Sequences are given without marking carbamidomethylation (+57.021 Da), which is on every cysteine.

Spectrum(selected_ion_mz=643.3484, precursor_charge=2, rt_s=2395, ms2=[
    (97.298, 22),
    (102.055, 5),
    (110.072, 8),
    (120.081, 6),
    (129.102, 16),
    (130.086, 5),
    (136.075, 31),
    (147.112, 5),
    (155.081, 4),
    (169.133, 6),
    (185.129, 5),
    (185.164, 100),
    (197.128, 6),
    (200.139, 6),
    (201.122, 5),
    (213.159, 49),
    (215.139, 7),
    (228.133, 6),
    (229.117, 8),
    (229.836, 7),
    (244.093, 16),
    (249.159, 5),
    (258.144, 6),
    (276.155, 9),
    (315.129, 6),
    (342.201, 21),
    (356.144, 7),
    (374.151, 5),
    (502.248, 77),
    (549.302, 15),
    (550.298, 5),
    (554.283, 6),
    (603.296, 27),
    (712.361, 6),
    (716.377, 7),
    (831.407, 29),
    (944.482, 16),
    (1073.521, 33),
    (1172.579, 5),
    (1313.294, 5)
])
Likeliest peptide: IVELDLTPEEK - 0.99
Molecular formula: C57H96N12O21
Mass error: +0.7 ppm
Explained intensity: 66%
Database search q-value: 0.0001
Neutral mass: 1284.682 Da
Residues whose order the peaks leave open: I1-V2, P8-E9
Interpreted peaks: 147.112 is y1, 276.155 is y2, 502.248 is y4, 603.296 is y5, 716.377 is y6, 831.407 is y7, 944.482 is y8, 213.159 is b2, 342.201 is b3, 129.102 is y1-H2O, 130.086 is y1-NH3, 258.144 is y2-H2O, 185.164 is a2, 197.128 is int(LT-H2O), 201.122 is int(VE-CO), 215.139 is int(LT), 229.117 is int(VE), 356.144 is int(PEE), 102.055 is E immonium

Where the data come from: Species of origin: Toxoplasma gondii GT1. Proteolysis was carried out with trypsin. The data come from Q Exactive Plus.